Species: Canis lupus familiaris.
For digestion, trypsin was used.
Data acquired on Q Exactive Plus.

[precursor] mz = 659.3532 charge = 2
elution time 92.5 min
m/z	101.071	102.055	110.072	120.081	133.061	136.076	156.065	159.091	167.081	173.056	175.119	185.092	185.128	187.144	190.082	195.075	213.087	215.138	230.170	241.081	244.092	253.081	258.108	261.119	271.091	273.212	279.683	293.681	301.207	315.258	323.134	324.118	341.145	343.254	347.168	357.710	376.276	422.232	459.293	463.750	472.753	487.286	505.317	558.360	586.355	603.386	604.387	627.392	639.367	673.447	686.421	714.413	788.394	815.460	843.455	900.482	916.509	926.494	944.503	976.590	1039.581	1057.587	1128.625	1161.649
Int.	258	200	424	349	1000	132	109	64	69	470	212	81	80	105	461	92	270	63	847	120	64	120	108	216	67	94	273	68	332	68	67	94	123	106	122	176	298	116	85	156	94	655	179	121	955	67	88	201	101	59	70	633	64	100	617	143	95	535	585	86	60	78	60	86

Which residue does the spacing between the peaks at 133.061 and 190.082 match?
The separation is 57.021, consistent with glycine (G) at residue mass 57.021.

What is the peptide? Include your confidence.
#1 [TMT6plex]-AWVQETIAGN, 0.99

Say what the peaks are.
y1: 133.061
y2: 190.082
y3: 261.119
b1: 301.207
b2: 487.286
b3: 586.355
b4: 714.413
b5: 843.455
b6: 944.503
b7: 1057.587
b8: 1128.625
y2-NH3: 173.056
y3-NH3: 244.092
b6-H2O: 926.494
b7-H2O: 1039.581
a1: 273.212
a2: 459.293
a3: 558.360
a4: 686.421
a5: 815.460
a6: 916.509
internal-IA: 185.128
internal-TI-CO: 187.144
internal-TI: 215.138
internal-QE: 258.108
imm. Q: 101.071
imm. E: 102.055
imm. W: 159.091
cleaved tag: 230.170

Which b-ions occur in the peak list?
b1, b2, b3, b4, b5, b6, b7 and b8.

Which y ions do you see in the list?
y1, y2 and y3.

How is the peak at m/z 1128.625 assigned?
The peak at m/z 1128.625 is the ion b8, which here means the first 8 residues (AWVQETIA), charge 1+.

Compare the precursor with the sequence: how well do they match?
Taking 659.3537 as the calculated m/z, the error equals -0.7 ppm.